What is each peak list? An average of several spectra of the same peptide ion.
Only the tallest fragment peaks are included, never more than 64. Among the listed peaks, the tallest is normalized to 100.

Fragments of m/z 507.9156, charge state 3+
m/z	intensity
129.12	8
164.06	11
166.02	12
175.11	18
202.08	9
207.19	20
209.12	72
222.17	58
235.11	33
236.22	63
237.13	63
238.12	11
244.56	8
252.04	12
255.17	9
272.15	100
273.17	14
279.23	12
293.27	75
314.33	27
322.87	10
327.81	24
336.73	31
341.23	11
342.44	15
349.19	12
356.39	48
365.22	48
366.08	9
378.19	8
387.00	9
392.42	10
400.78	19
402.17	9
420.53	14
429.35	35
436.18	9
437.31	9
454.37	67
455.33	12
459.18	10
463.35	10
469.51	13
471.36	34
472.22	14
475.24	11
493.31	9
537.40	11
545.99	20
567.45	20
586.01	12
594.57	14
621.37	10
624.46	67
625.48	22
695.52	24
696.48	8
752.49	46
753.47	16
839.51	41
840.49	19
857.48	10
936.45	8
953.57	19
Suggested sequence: HVPHNSGAGLLS(ph)PR [confident]
Modified residues: phosphorylation on S12 | Molecular formula: C62H101N22O21P | Calculated monoisotopic mass: 1520.7249 Da | Matched intensity: 50% | Order not fixed by the main ion series: H1-H4, L10-S12
Interpreted peaks:
129.12	8	unassigned
164.06	11	unassigned
166.02	12	unassigned
175.11	18	y1
202.08	9	unassigned
207.19	20	unassigned
209.12	72	a2
222.17	58	unassigned
235.11	33	unassigned
236.22	63	b4 2+
237.13	63	unassigned
238.12	11	unassigned
244.56	8	unassigned
252.04	12	unassigned
255.17	9	y2-NH3
272.15	100	y2
273.17	14	unassigned
279.23	12	unassigned
293.27	75	b5 2+
314.33	27	unassigned
322.87	10	unassigned
327.81	24	unassigned
336.73	31	b6 2+
341.23	11	y3-H3PO4
342.44	15	unassigned
349.19	12	unassigned
356.39	48	unassigned
365.22	48	b7 2+
366.08	9	unassigned
378.19	8	unassigned
387.00	9	unassigned
392.42	10	unassigned
400.78	19	b8 2+
402.17	9	unassigned
420.53	14	unassigned
429.35	35	b9 2+ or y12 3+
436.18	9	unassigned
437.31	9	unassigned
454.37	67	y4-H3PO4
455.33	12	y4-H3PO4 isotope
459.18	10	unassigned
463.35	10	unassigned
469.51	13	y9 2+
471.36	34	b4
472.22	14	b4 isotope
475.24	11	unassigned
493.31	9	unassigned
537.40	11	unassigned
545.99	20	y11-H3PO4 2+
567.45	20	y5-H3PO4
586.01	12	unassigned
594.57	14	y12-H3PO4 2+ or y11 2+
621.37	10	unassigned
624.46	67	y6-H3PO4
625.48	22	unassigned
695.52	24	unassigned
696.48	8	unassigned
752.49	46	unassigned
753.47	16	unassigned
839.51	41	unassigned
840.49	19	unassigned
857.48	10	b9
936.45	8	unassigned
953.57	19	unassigned

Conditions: Origin (species): Zea mays. Method used for fragmentation: HCD. Low-resolution MS/MS; allow 0.5 m/z on fragment masses.